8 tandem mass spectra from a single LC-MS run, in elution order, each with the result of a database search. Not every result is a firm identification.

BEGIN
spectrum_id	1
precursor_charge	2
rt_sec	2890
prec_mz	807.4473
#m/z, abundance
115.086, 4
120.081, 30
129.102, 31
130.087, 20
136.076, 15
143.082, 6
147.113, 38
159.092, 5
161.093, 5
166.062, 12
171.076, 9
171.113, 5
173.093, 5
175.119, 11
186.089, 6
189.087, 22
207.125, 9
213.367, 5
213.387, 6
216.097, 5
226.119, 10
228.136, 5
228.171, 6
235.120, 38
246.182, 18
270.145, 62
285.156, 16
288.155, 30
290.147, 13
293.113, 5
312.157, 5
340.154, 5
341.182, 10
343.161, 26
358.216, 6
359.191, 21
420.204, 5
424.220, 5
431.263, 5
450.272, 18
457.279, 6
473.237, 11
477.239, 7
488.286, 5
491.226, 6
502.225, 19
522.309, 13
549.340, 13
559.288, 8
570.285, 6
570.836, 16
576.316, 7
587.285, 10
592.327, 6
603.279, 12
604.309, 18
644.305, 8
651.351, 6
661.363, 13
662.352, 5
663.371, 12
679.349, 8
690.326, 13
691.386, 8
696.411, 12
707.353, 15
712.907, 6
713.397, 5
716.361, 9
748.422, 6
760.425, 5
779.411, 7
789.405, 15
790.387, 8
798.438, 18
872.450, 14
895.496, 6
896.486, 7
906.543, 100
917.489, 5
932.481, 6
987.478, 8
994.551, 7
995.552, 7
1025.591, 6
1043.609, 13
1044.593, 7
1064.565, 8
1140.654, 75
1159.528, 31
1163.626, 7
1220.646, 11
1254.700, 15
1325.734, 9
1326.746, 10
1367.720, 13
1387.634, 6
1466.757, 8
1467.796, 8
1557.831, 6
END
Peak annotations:
y1 +K: 147.113
y2 +V: 246.182
y4 +GF: 450.272
y5 +V: 549.340
y6 +F: 696.411
y8 +PL: 906.543
y9 +H: 1043.609
y9^2: 522.309
y10 +P: 1140.654
y10^2: 570.836
y11 +N: 1254.700
y12 +A: 1325.734
y12^2: 663.371
y13^2 +V: 712.907
b2 +ST: 189.087
b3 +V: 288.155
b4 +A: 359.191
b5 +N: 473.237
b6 +P: 570.285
b7 +H: 707.353
b9 +PL: 917.489
b10 +F: 1064.565
b11 +V: 1163.626
b12 +G: 1220.646
b13 +F: 1367.720
b14 +V: 1466.757
y1-H2O: 129.102
y1-NH3: 130.087
y2-H2O: 228.171
b2-H2O: 171.076
b3-H2O: 270.145
b4-H2O: 341.182
b7-NH3: 690.326
a2: 161.093
a7: 679.349
precursor-NH3^2: 798.438
int. VA: 171.113
int. AN: 186.089
int. PH-CO: 207.125
int. PH: 235.120
int. VAN: 285.156
int. PLF: 358.216
int. PLFV: 457.279
int. PHPLF: 592.327
Imm-F: 120.081
y12 M+1: 1326.746
Likeliest peptide: STVANPHPLFVGFVK selected as M+1 (0.99)
Formula: C77H117N19O19; Intensity explained: 64%; From protein: CTP synthase (pyrG, A0ABU7IWU3); Position in protein: 516-530; Residues whose order the peaks leave open: S1-T2, P8-L9

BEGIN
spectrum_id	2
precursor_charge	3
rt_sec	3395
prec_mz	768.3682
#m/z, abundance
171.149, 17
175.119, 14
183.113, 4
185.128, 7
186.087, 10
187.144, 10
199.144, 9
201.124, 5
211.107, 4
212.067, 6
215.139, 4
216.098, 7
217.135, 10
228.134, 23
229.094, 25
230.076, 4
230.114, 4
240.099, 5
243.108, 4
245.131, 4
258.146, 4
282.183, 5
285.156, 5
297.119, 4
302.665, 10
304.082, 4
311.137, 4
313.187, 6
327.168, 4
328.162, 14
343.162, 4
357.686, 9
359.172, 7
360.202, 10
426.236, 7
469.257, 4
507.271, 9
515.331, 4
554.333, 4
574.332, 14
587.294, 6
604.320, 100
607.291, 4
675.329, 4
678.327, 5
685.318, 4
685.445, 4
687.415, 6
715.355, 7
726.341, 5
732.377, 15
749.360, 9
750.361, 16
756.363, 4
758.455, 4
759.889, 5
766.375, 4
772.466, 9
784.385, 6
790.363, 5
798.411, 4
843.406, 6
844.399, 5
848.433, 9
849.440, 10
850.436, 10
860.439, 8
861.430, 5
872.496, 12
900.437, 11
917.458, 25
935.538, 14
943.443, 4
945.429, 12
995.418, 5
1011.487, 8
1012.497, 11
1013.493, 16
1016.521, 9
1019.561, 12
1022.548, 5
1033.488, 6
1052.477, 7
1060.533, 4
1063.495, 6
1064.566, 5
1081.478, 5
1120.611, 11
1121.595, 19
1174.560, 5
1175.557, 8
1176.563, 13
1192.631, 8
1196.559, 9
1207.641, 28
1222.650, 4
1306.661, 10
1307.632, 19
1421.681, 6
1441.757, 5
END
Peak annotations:
y6: 675.329
y7 +D: 790.363
y9 +DK: 1033.488
y10 +Y: 1196.559
y15^2: 844.399
y17^2 +SD: 945.429
y19^2 +TL: 1052.477
b2 +VV: 199.144
y2-H2O: 258.146
y8-H2O: 900.437
b3-H2O: 282.183
a2: 171.149
Likeliest peptide: VVTLSDSSGFIYDKDGLNDEK selected as M+1 (0.85); anything else (0.15)
Formula: C100H156N24O38; Intensity explained: 10%; Residues whose order the peaks leave open: T3-L4, S5-D6, S7-I11, D13-K14, G16-K21

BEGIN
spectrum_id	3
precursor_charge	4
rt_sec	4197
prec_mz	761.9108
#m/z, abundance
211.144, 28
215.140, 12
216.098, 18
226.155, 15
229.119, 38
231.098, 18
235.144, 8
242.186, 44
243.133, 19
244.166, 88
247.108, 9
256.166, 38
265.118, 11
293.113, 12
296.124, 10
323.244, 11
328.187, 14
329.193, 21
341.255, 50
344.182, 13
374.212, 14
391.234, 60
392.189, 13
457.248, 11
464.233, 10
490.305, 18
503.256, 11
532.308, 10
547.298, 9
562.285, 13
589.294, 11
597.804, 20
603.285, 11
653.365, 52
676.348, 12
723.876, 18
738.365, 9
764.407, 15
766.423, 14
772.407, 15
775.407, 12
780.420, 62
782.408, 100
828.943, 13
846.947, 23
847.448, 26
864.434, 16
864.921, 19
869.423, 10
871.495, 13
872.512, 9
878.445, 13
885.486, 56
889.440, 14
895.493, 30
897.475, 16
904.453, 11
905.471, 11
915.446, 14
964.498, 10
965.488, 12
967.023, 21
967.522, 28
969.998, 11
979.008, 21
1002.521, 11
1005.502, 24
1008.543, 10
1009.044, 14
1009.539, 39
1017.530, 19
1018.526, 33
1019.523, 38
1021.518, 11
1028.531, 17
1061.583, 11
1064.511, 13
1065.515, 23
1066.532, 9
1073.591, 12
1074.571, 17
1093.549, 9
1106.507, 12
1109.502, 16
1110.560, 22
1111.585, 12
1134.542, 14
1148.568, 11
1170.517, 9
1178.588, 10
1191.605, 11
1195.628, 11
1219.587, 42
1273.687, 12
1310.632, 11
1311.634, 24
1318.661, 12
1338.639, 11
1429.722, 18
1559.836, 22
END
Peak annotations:
y2 +PK: 244.166
y3 +F: 391.234
y4 +V: 490.305
y5 +Y: 653.365
y6 +E: 782.408
y7 +I: 895.493
y8 +N: 1009.539
y23^4: 676.348
b2 +IK: 242.186
b3 +V: 341.255
b10: 1195.628
b13^2 +GHG: 723.876
b14 +I: 1559.836
b14^2: 780.420
b15^2 +P: 828.943
b16^2 +I: 885.486
b17^2 +Y: 967.023
b18^2 +T: 1017.530
b19^2 +N: 1074.571
y2-H2O: 226.155
y3-NH3: 374.212
y6-H2O: 764.407
y9-NH3: 1093.549
b3-H2O: 323.244
b4-NH3^2: 211.144
b13-NH3: 1429.722
b18-H2O^2: 1008.543
b18-NH3^2: 1009.044
int. EL-CO: 215.140
int. TN: 216.098
int. EL: 243.133
int. YT-H2O: 247.108
int. YT: 265.118
int. EY: 293.113
int. PIYTN: 589.294
b17^2 M+1: 967.522
Likeliest peptide: IKVPSNWELQGHGIPIYTNIEYVFPK selected as M+2 (0.99)
Formula: C145H216N34O38; Intensity explained: 50%; Residues whose order the peaks leave open: I1-K2, P4-Q10, G11-G13, P25-K26

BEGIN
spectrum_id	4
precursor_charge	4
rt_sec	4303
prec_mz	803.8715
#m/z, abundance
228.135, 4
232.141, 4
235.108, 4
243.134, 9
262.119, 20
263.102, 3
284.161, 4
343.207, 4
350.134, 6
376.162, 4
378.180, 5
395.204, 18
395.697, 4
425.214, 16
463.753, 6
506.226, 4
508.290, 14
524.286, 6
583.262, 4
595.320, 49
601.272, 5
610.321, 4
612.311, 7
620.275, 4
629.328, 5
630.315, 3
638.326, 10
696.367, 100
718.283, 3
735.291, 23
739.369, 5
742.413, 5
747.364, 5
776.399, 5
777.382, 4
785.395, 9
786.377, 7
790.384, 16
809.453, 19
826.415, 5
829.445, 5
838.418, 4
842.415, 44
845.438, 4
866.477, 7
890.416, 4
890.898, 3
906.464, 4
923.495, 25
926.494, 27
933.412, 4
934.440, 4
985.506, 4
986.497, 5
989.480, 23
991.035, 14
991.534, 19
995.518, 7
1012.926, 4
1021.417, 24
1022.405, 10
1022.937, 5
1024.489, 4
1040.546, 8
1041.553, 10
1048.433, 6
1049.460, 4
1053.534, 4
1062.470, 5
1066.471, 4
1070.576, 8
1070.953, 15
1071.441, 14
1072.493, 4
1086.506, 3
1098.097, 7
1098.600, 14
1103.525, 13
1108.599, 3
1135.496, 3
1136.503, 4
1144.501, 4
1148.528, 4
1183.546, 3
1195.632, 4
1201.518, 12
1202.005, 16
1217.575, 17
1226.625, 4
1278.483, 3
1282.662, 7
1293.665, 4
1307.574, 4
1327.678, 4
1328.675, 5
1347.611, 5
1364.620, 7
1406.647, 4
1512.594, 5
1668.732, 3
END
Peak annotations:
y2 +GR: 232.141
y3 +Y: 395.204
y4 +L: 508.290
y5 +S: 595.320
y6 +T: 696.367
y7 +I: 809.453
y8 +N: 923.495
y9 +F: 1070.576
y18^2: 1024.489
b2 +FD: 263.102
b4 +DK: 506.226
b5 +N: 620.275
b6 +D: 735.291
b8 +PT: 933.412
b9 +D: 1048.433
b11 +DD: 1278.483
b13 +SF: 1512.594
b18^2: 1021.417
b19^2 +V: 1070.953
b20^2 +F: 1144.501
b21^2 +N: 1201.518
y3-NH3: 378.180
y8-NH3: 906.464
y9-NH3: 1053.534
y14-NH3^2: 777.382
b20-H2O^2: 1135.496
a2: 235.108
a3: 350.134
int. NI: 228.135
int. FN: 262.119
Likeliest peptide: FDDKNDPTDDDSFKQGTDVFNITSLYGR selected as M+2 (0.99)
Formula: C139H204N36O52; Intensity explained: 43%; Residues whose order the peaks leave open: F1-D2, D3-K4, P7-T8, S12-F13, K14-D18, G27-R28

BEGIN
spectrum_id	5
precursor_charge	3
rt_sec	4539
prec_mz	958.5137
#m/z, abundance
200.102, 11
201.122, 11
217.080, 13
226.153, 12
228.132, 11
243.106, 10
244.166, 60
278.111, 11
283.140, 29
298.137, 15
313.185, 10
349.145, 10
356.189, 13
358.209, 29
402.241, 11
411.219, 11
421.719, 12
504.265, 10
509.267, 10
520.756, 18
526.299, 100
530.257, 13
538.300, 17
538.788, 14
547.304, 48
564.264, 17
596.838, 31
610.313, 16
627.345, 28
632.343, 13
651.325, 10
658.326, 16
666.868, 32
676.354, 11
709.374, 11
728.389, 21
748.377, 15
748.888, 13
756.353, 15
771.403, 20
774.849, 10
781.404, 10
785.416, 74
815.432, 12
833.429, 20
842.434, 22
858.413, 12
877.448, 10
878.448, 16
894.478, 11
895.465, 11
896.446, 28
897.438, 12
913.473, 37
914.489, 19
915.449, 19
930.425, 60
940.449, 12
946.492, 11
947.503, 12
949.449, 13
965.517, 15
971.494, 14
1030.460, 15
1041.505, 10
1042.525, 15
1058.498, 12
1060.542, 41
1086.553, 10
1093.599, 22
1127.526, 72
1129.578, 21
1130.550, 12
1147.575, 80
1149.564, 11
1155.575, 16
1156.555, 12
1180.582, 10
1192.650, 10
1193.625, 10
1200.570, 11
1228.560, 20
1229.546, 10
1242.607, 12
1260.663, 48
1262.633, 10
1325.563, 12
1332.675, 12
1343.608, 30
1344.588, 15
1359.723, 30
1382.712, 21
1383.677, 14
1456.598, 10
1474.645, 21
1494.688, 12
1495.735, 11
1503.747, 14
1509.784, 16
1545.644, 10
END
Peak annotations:
y2 +PK: 244.166
y3 +N: 358.209
y5 +PA: 526.299
y6 +T: 627.345
y7 +T: 728.389
y8 +G: 785.416
y9 +Q: 913.473
y10 +F: 1060.542
y11 +S: 1147.575
y12 +I: 1260.663
y13 +V: 1359.723
b2 +QN: 243.106
b3 +L: 356.189
b10: 1093.599
b10^2: 547.304
b11^2 +V: 596.838
y2-H2O: 226.153
y5-NH3: 509.267
y6-NH3: 610.313
y9-H2O: 895.465
y9-NH3: 896.446
y10-H2O: 1042.525
y11-NH3: 1130.550
b10-H2O^2: 538.300
b10-NH3^2: 538.788
b13-H2O^2: 666.868
b14-NH3^2: 748.888
int. AQ: 200.102
int. IS: 201.122
int. NL: 228.132
int. PAN: 283.140
int. PAE: 298.137
int. IAQ: 313.185
Likeliest peptide: QNLKPAEIAQVASYVISFQGTTPANPK selected as M+1 (0.50); QNLKPAEIAQVASYVLSFQGTTPANPK selected as M+1 (0.50)
Leucine and isoleucine cannot be told apart here.

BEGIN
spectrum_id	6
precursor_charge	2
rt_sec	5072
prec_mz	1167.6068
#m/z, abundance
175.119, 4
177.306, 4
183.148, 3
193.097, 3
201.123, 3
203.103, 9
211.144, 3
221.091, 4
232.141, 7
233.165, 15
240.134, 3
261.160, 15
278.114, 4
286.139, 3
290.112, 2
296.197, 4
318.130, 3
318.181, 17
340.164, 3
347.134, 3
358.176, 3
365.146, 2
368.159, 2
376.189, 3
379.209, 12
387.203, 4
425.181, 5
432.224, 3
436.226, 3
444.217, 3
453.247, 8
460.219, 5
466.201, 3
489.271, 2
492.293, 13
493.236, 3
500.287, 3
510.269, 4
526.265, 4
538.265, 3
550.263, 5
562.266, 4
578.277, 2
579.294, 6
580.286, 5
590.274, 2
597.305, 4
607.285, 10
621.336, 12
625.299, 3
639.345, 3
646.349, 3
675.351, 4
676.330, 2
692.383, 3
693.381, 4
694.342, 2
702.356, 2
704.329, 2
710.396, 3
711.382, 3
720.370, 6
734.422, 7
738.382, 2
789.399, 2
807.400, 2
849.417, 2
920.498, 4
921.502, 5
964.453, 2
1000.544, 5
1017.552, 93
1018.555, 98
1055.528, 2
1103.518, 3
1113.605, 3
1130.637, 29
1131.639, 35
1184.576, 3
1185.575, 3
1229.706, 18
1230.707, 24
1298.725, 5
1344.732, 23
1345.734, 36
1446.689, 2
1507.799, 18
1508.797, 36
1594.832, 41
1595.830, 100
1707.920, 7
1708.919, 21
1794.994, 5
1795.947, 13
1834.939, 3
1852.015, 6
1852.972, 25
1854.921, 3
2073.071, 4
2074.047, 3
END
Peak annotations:
y1 +R: 175.119
y2 +G: 232.141
y3 +F: 379.209
y4 +I: 492.293
y5 +E: 621.336
y6 +L: 734.422
y7 +W: 920.498
y8 +P: 1017.552
y9 +L: 1130.637
y10 +V: 1229.706
y11 +D: 1344.732
y12 +Y: 1507.799
y13 +S: 1594.832
y14 +I: 1707.920
b2 +LF: 261.160
b3 +G: 318.181
b5 +YG: 538.265
b6 +S: 625.299
b7 +I: 738.382
y9-NH3: 1113.605
y13-NH3^2: 789.399
y16-NH3: 1834.939
b6-H2O: 607.285
b7-H2O: 720.370
b8-H2O: 807.400
a2: 233.165
a5: 510.269
a6: 597.305
int. GYG: 278.114
int. GYGS: 365.146
int. FGY: 368.159
int. FGYG: 425.181
int. PWLE: 526.265
y7 M+1: 921.502
y8 M+1: 1018.555
y9 M+1: 1131.639
y10 M+1: 1230.707
y11 M+1: 1345.734
y12 M+1: 1508.797
y13 M+1: 1595.830
y14 M+1: 1708.919
Likeliest peptide: LFGYGSISYDVLPWLEIFGR selected as M+2 (0.99)
Formula: C114H162N24O29; Intensity explained: 76%; Residues whose order the peaks leave open: L1-F2, Y4-G5

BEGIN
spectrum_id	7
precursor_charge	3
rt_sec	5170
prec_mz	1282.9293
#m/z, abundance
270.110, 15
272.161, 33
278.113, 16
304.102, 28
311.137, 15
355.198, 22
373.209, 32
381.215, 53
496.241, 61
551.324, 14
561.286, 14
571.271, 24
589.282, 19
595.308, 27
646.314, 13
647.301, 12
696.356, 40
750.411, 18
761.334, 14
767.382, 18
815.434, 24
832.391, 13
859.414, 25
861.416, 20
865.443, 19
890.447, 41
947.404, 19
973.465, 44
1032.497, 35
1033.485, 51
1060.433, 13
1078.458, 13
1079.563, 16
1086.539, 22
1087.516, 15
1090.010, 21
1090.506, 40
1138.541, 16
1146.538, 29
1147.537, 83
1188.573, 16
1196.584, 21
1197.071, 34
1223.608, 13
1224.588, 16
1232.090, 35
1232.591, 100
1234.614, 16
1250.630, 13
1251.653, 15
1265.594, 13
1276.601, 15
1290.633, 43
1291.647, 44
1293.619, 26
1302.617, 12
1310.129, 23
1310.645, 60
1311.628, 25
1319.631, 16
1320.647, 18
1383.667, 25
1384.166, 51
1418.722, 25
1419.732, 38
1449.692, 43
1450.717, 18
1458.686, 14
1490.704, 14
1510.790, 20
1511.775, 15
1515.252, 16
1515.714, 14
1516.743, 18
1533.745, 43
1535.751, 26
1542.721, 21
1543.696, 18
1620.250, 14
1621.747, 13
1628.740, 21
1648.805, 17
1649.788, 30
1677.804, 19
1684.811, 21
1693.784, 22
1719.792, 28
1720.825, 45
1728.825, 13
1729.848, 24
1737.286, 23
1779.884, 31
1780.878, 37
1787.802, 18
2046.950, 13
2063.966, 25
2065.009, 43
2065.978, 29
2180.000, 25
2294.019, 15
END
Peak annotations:
y3 +FSK: 381.215
y4 +D: 496.241
y5 +V: 595.308
y6 +T: 696.356
y7 +Y: 859.414
y8 +N: 973.465
y23^2: 1224.588
y25^2 +GV: 1302.617
y27^2 +M(ox)F: 1449.692
y29^2 +GE: 1542.721
y31^2 +GD: 1628.740
b3 +TGI: 272.161
b4 +T: 373.209
b6 +SE: 589.282
b7 +G: 646.314
b8 +D: 761.334
b10 +GE: 947.404
y24-NH3^2: 1265.594
y25-H2O^2: 1293.619
y31-NH3^2: 1620.250
b4-H2O: 355.198
b6-H2O: 571.271
a6: 561.286
Likeliest peptide: TGITSEGDGEM(ox)FGVAVNNGSSIADDKGFVNYTVDFSK selected as M+2 (0.90)
Formula: C165H250N42O62S; Intensity explained: 24%; Residues whose order the peaks leave open: T1-I3, S5-E6, G9-E10, M11-F12, G13-V14, A15-V29, F35-K37

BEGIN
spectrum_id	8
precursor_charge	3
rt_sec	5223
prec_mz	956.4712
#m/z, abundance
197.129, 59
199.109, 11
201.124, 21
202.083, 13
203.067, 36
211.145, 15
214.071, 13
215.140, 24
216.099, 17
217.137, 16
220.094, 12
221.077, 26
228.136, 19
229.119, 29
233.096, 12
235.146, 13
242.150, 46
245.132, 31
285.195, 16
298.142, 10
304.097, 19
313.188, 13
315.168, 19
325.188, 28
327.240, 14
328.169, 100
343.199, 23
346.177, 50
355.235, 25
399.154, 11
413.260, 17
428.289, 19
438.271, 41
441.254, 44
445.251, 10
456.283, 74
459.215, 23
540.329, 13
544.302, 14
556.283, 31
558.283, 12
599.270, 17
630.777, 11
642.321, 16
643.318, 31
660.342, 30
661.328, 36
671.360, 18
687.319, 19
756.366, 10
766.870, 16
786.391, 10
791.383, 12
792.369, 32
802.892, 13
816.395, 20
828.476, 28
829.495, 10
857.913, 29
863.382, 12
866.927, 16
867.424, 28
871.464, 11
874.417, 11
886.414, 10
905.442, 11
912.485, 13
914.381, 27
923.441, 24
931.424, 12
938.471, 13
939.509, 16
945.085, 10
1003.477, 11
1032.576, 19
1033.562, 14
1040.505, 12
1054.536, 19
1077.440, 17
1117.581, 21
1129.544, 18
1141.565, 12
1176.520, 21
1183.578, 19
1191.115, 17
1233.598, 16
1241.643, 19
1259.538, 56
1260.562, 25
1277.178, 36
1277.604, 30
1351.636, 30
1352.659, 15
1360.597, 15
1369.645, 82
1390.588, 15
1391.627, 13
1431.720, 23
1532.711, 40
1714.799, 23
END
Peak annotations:
y2 +NS: 220.094
y6: 660.342
y7 +M: 791.383
b3 +AGI: 242.150
b4 +L: 355.235
b5 +T: 456.283
b10: 939.509
b11 +D: 1054.536
b12 +E: 1183.578
b14 +GE: 1369.645
b15 +Y: 1532.711
y2-H2O: 202.083
y2-NH3: 203.067
y3-H2O: 315.168
y6-H2O: 642.321
y6-NH3: 643.318
b5-H2O: 438.271
b14-H2O: 1351.636
b17-H2O: 1714.799
a4: 327.240
a5: 428.289
int. VMP: 328.169
int. TML: 346.177
int. LVMP: 441.254
int. VTML: 445.251
int. PTDGLD: 599.270
Likeliest peptide: AGILTPTDGLDEGEYVTMLVMPVMLNS selected as M+1 (0.90)
Formula: C125H204N28O42S3; Intensity explained: 37%; Residues whose order the peaks leave open: A1-I3, P6-L10, G13-E14, V16-V20, P22-L25, N26-S27

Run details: The biological material was derived from Maribacter sp. MAR_2009_72. Sample conditions: strain: MAR_2009_72 (DSM 29384); material: cells; medium: HaHa_100V with 0.3 g/L casamino acids; treatment: galactose; dose: 2 g/L; time: harvest at OD600 0.25. The peptides result from digestion with trypsin. Precursors were fragmented using HCD; instrument: Q Exactive HF.